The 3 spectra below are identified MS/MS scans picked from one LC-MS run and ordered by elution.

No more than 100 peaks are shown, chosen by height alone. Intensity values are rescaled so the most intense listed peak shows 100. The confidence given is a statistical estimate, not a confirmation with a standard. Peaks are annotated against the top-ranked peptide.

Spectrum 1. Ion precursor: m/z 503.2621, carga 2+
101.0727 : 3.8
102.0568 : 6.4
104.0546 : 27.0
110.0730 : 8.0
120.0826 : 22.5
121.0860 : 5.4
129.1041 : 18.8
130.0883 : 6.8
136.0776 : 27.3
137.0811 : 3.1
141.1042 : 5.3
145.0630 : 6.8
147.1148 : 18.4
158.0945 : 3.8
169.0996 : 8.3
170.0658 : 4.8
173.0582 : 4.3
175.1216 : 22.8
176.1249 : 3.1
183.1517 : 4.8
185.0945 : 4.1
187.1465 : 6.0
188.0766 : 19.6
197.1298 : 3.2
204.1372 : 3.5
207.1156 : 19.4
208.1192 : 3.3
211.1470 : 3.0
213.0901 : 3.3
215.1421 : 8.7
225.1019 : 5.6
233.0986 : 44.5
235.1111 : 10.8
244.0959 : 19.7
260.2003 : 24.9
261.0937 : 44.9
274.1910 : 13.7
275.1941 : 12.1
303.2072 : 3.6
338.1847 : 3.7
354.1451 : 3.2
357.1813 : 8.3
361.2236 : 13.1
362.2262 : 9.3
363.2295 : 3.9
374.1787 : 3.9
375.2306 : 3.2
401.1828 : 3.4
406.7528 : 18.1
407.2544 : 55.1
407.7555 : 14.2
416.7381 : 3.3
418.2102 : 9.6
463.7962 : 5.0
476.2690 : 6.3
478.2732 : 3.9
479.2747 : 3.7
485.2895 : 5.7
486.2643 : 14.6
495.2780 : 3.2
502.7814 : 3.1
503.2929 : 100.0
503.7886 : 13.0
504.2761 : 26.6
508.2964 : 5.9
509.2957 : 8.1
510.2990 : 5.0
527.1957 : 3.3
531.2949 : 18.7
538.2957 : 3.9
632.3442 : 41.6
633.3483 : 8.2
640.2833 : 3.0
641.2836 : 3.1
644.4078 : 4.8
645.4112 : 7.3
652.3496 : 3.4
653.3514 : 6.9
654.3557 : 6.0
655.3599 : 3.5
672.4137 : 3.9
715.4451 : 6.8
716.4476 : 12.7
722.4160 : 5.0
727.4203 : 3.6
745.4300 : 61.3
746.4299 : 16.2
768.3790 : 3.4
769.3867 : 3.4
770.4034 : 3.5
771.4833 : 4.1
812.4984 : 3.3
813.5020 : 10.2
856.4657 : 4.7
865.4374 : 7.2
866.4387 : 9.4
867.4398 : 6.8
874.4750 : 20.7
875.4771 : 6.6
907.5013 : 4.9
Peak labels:
- y1 +R, 175.1216
- y3 +NE, 418.2102
- y4 +L, 531.2949
- y5 +T, 632.3442
- y6 +L, 745.4300
- y7 +E, 874.4750
- b2 +ME, 261.0937
- b3 +L, 374.1787
- y1-NH3, 158.0945
- y3-NH3, 401.1828
- y6-H2O, 727.4203
- y7-H2O, 856.4657
- a2, 233.0986
- int LNE, 357.1813
- E immonium, 102.0568
- M immonium, 104.0546
- y1 iso1, 176.1249
- y5 iso1, 633.3483
- y6 iso1, 746.4299
- y7 iso1, 875.4771
Best candidate: MELTLNER
Confidence: very strong
Modifications: none
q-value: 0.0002
Neutral mass: 1004.510 Da

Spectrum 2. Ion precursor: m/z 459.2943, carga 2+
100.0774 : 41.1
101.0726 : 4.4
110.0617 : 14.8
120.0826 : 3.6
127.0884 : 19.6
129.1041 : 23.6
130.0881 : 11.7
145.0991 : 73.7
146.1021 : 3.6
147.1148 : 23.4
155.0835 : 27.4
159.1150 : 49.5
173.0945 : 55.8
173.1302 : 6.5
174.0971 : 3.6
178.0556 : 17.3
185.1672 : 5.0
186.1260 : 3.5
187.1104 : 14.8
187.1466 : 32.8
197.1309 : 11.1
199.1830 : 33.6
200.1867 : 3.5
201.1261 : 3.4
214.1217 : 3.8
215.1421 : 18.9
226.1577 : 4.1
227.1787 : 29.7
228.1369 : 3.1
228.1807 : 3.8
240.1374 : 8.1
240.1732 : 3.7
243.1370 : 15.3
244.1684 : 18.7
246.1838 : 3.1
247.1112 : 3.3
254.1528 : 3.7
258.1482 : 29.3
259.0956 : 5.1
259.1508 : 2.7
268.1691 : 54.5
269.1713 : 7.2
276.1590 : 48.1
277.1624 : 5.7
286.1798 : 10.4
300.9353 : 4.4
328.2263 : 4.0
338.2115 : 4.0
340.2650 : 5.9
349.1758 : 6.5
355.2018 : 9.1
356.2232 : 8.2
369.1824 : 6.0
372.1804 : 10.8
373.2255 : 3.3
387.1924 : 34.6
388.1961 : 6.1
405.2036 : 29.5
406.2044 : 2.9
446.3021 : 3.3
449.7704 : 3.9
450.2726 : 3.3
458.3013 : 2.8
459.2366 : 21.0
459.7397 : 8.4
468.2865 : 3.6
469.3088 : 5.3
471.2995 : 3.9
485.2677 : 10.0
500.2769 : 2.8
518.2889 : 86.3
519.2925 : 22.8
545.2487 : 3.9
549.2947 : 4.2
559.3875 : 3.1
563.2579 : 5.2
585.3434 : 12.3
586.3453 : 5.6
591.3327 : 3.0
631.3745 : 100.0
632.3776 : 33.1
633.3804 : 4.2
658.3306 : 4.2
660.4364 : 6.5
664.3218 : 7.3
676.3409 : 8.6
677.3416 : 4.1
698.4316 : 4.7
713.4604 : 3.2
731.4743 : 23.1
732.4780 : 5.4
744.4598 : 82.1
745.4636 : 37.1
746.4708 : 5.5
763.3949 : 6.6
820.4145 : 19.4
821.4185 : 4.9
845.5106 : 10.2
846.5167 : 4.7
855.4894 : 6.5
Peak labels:
- y1 +K, 147.1148
- y2 +V, 246.1838
- y4 +SI, 446.3021
- y5 +I, 559.3875
- y6 +T, 660.4364
- y7 +A, 731.4743
- b2 +SV, 187.1104
- b3 +A, 258.1482
- y1-H2O, 129.1041
- y1-NH3, 130.0881
- y4-NH3++, 215.1421
- y7-H2O, 713.4604
- b3-H2O, 240.1374
- a2, 159.1150
- b3 iso1, 259.1508
- y7 iso1, 732.4780
Best candidate: SVATISIVK
Confidence: strong
Modifications: none
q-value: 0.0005
Neutral mass: 916.574 Da
Further peaks fit a co-eluting peptide: ATLLLEEK (2+), giving b2 173.0945, y2 276.1590, b3 286.1798, y3 405.2036, y4 518.2889, y5 631.3745, y6 744.4598, y7 845.5106

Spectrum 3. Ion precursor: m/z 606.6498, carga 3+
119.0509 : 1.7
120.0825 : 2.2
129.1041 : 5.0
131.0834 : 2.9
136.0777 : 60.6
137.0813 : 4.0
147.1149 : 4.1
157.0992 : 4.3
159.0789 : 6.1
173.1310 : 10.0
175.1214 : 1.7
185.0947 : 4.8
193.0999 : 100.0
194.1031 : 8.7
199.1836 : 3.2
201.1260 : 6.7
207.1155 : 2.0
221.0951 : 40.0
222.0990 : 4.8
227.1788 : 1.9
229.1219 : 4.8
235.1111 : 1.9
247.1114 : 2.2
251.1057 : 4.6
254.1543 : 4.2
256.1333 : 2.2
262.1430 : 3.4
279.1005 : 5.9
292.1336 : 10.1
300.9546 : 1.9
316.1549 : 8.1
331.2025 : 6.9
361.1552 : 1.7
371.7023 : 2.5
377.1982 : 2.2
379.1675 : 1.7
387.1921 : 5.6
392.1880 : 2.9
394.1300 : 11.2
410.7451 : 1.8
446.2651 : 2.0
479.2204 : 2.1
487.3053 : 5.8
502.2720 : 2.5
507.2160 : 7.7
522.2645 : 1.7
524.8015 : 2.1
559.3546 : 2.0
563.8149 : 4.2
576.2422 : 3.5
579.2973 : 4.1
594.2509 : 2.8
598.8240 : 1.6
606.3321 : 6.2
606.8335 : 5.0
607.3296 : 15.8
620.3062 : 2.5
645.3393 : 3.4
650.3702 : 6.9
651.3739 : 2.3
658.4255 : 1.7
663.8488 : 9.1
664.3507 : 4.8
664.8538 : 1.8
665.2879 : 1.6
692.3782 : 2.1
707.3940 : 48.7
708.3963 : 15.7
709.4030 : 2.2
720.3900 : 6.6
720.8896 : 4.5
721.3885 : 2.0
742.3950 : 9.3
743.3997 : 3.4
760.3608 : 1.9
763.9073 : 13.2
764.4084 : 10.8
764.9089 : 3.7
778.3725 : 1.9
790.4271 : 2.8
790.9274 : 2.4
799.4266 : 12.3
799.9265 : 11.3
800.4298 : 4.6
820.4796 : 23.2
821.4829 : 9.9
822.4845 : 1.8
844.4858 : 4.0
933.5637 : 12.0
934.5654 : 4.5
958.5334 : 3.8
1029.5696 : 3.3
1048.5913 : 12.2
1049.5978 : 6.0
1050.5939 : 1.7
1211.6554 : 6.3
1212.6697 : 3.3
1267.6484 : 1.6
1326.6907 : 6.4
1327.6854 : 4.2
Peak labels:
- y1 +K, 147.1149
- y3 +PS, 331.2025
- y4 +R, 487.3053
- y5 +Y, 650.3702
- y6 +G, 707.3940
- y7 +I, 820.4796
- y7++, 410.7451
- y8 +L, 933.5637
- y9 +D, 1048.5913
- y9++, 524.8015
- y10 +Y, 1211.6554
- y11 +D, 1326.6907
- y11++, 663.8488
- y12++ +L, 720.3900
- y13++ +S, 763.9073
- y14++ +A, 799.4266
- b2 +GY, 221.0951
- b3 +A, 292.1336
- b4 +S, 379.1675
- y1-H2O, 129.1041
- y3-H2O++, 157.0992
- y14-H2O++, 790.4271
- b4-H2O, 361.1552
- a2, 193.0999
- int AS-CO, 131.0834
- int AS, 159.0789
- int SL-CO, 173.1310
- int PS, 185.0947
- int LI-CO, 199.1836
- int SL, 201.1260
- int YA-CO, 207.1155
- int LI, 227.1788
- int LD, 229.1219
- int YA, 235.1111
- int DY-CO, 251.1057
- int DY, 279.1005
- int SLD, 316.1549
- int GYR, 377.1982
- int ASLD, 387.1921
- int LDY, 392.1880
- int DYD, 394.1300
- int SLDY, 479.2204
- int LDYD, 507.2160
- Y immonium, 136.0777
- Y immonium iso1, 137.0813
- a2 iso1, 194.1031
- b2 iso1, 222.0990
- y5 iso1, 651.3739
- y11++ iso1, 664.3507
- y11++ iso2, 664.8538
- y6 iso1, 708.3963
- y6 iso2, 709.4030
- y12++ iso1, 720.8896
- y12++ iso2, 721.3885
- y13++ iso1, 764.4084
- y13++ iso2, 764.9089
- y14-H2O++ iso1, 790.9274
- y14++ iso1, 799.9265
- y14++ iso2, 800.4298
- y7 iso1, 821.4829
- y7 iso2, 822.4845
- y8 iso1, 934.5654
- y9 iso1, 1049.5978
- y9 iso2, 1050.5939
- y11 iso1, 1327.6854
Best candidate: GYASLDYDLIGYRPSK
Confidence: very strong
Modifications: none
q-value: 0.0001
Neutral mass: 1816.928 Da

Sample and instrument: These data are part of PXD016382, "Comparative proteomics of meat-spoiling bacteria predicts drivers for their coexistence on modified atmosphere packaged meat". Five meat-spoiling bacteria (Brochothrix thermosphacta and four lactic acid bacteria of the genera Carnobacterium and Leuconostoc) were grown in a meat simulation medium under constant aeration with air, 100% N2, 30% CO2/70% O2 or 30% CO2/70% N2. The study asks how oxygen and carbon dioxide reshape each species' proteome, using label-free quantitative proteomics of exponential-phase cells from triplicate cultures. Sample conditions: material: bacterial cells; medium: meat simulation medium; time: exponential growth phase. Protease used: trypsin. Which instrument and fragmentation? Q Exactive HF-X and HCD.